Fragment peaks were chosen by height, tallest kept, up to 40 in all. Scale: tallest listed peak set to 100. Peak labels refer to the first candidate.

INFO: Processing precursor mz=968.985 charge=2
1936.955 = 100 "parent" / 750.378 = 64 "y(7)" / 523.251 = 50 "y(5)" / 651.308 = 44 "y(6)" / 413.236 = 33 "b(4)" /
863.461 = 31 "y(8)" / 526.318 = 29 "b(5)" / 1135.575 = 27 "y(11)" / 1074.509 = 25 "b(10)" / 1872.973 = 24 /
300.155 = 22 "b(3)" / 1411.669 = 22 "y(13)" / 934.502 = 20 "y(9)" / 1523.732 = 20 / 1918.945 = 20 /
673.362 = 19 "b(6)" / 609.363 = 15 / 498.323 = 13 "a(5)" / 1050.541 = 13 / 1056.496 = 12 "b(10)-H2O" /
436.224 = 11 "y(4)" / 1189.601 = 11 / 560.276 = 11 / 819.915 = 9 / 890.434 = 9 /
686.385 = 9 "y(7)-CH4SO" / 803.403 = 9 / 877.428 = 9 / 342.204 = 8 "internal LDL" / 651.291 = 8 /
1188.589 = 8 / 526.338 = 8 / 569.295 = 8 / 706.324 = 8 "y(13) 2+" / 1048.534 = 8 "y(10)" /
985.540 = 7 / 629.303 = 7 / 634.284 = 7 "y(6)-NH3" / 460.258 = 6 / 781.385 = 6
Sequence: ALDLLM(+15.99)ESNAIVQSM(+15.99)AAK
Probability: 0.99
PTMs: oxidation on M6 and oxidation on M15
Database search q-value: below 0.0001
Protein's organism: Bos taurus
Observed mass: 1935.955 Da
Residues the ladder does not order: A1-D3, M15-K18

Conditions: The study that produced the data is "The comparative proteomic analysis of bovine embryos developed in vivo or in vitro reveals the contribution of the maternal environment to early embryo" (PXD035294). The sample was prepared from Bos taurus. Sample conditions: material: pool of 4 embryos; time: 4-6 cell stage. Proteins were digested with trypsin. Instrument used: timsTOF.